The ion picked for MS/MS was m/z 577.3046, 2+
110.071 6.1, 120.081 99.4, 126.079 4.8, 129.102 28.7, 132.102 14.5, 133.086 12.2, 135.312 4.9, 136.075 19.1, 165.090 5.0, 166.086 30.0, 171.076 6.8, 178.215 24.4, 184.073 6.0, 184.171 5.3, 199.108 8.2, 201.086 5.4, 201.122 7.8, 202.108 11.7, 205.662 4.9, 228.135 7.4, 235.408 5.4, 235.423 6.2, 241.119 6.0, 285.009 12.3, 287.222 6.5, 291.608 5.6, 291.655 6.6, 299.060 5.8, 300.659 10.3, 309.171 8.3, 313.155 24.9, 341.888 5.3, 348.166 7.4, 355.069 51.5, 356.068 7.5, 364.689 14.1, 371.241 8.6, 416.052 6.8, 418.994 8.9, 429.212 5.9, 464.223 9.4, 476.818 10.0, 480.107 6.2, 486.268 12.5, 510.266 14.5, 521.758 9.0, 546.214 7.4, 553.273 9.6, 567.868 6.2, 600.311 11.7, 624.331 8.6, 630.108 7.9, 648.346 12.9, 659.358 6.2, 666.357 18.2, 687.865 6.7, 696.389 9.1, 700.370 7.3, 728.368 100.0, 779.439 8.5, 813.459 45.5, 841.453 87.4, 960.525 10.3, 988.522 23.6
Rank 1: RTLDNQLFF - firm
Precursor mass error: +1.6 ppm | Share of listed intensity explained: 50% | Backbone bonds with an ion: 6 of 8 | Source protein: Integrin beta-7 (ITGB7, P26010) | Species: Homo sapiens | Order not fixed by the main ion series: R1-L3
Peak identities: Imm-F 120.081, y(1) 166.086, b(5)-H2O 2+ 291.655, b(5) 2+ 300.659, y(2) 313.155, b(6) 2+ 364.689, b(3) 371.241, b(4) 486.268, b(5) 600.311, a(6) 700.370, b(6) 728.368, a(7) 813.459, b(7) 841.453, a(8) 960.525, b(8) 988.522

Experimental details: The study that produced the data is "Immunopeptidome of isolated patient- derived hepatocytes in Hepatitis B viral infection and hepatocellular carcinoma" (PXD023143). The sample was prepared from Homo sapiens. Sample details: extract: HLA-I bound peptides (immunoprecipitation). There was no protease digestion in this experiment. Instrument: Orbitrap Fusion Lumos, HCD.